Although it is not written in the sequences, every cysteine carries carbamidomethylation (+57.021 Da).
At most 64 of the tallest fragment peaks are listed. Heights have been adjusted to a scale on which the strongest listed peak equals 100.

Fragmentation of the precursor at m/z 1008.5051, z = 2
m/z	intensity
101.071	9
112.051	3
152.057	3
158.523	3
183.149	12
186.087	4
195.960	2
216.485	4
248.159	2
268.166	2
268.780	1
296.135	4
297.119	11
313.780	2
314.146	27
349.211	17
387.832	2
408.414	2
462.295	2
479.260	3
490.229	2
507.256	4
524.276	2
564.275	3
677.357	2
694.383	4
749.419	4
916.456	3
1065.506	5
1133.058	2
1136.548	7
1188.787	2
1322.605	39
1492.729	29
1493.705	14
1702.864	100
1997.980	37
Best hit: QGQPIGLGEASNDTWITTK
Conf.: 99%
Next best: n/a
Molecular formula: C87H138N24O31 | Mass error: -0.2 ppm | Explained intensity: 74% | Bonds covered: 10 of 18 | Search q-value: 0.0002 | From protein: Outer membrane lipoprotein DolP (dolP, P64598) | Position in protein: 113-131 | Species: Escherichia coli | Observed mass: 2014.996 Da | Residues the ladder does not order: Q1-G2, P4-I5, G6-L7, G8-E9, S11-D13, T14-W15, T18-K19
Peak annotations: a1+ at 101.071, b2+ at 186.087, y2+ at 248.159, internal-PIG at 268.166, b3-H2O+ at 296.135, b3-NH3+ at 297.119, b3+ at 314.146, y3+ at 349.211, y4+ at 462.295, b5-NH3+ at 507.256, b5+ at 524.276, b6-NH3+ at 564.275, b7-NH3+ at 677.357, b7+ at 694.383, y6+ at 749.419, y9+ at 1065.506, y10+ at 1136.548, y12+ at 1322.605, y14+ at 1492.729, y16+ at 1702.864

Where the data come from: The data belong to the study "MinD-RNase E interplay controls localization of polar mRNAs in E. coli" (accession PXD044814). Taxon: Escherichia coli. Experimental condition: strain: chi1488 (minicell-producing); material: minicells (cell poles); extract: anti-GFP pull-down of MS2-GFP-bound RNA, on-bead tryptic digest. The proteins were cleaved with trypsin. Spectra were acquired on Q Exactive Plus. Note that fragments of known charge are reported as if singly charged.